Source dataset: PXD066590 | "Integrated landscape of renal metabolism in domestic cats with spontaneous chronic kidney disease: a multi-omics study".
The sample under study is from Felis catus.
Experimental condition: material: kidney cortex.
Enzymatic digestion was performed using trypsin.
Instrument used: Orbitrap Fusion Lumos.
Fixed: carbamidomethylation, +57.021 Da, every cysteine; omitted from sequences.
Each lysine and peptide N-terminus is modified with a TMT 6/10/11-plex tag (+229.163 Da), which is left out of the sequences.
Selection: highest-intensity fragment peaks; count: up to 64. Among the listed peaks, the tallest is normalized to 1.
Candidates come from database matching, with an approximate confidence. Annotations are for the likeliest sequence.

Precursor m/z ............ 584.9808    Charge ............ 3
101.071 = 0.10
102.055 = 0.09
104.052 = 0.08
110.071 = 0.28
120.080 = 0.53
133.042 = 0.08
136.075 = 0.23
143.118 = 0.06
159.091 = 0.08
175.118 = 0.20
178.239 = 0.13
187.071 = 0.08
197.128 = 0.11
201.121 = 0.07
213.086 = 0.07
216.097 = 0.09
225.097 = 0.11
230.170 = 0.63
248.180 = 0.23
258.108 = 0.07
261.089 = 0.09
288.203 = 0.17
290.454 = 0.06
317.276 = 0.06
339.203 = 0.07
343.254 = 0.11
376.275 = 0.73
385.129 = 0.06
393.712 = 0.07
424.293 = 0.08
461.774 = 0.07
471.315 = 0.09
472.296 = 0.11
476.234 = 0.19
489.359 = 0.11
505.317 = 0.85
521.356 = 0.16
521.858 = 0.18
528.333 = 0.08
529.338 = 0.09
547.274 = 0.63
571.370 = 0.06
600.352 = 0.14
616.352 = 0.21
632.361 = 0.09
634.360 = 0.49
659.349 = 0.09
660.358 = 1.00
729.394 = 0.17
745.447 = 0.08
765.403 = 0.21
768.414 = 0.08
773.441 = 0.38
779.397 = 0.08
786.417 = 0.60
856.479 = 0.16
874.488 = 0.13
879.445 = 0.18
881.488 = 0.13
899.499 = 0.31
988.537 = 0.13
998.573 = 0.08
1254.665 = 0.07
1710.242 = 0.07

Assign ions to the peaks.
102.055 (imm(E)), 104.052 (imm(M)), 187.071 (int(DA)), 216.097 (int(TN)), 230.170 (cleaved tag), 261.089 (int(ME)), 376.275 (y1), 476.234 (b2), 505.317 (y2), 547.274 (b3), 616.352 (y3-H2O), 632.361 (a4), 634.360 (y3), 660.358 (b4), 745.447 (a5), 765.403 (y4), 773.441 (b5), 856.479 (b6-H2O), 874.488 (b6), 879.445 (y5), 988.537 (b7)

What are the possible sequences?
#1 MDAILTNMEEK | firm

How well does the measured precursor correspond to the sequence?
Compared with the calculated m/z (584.9807), the error amounts to +0.1 ppm.